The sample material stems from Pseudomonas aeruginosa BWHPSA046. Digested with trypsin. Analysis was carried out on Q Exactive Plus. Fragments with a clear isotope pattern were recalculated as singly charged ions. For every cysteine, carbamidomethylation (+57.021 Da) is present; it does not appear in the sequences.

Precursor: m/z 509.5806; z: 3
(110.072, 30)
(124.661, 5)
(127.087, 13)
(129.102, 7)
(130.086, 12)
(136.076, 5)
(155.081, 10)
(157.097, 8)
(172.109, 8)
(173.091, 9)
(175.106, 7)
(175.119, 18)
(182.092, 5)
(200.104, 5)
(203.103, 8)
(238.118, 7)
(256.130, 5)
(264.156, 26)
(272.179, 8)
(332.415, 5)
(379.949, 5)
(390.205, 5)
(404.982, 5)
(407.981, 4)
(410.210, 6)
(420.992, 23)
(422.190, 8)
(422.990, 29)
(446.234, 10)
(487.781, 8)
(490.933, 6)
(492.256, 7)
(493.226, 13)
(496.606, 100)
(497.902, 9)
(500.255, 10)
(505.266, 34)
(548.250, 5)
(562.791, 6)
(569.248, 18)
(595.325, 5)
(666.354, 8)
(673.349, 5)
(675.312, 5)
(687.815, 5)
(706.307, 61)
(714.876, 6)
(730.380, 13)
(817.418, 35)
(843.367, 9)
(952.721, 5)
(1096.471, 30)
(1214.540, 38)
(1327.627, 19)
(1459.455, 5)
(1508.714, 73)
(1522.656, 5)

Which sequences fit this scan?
{"QALTQAAHHCAYR": "very high"}

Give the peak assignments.
175.119: y1 +R, 569.248: y4 +CAY, 706.307: y5 +H, 843.367: y6 +H, 422.190: y6(2+), 493.226: y8(2+) +AA, 1214.540: y10 +TQ, 1327.627: y11 +L, 200.104: b2 +QA, 1096.471: y9-NH3, 182.092: b2-H2O, 595.325: b6-H2O, 666.354: b7-H2O, 172.109: a2, 110.072: imm(H), 136.076: imm(Y)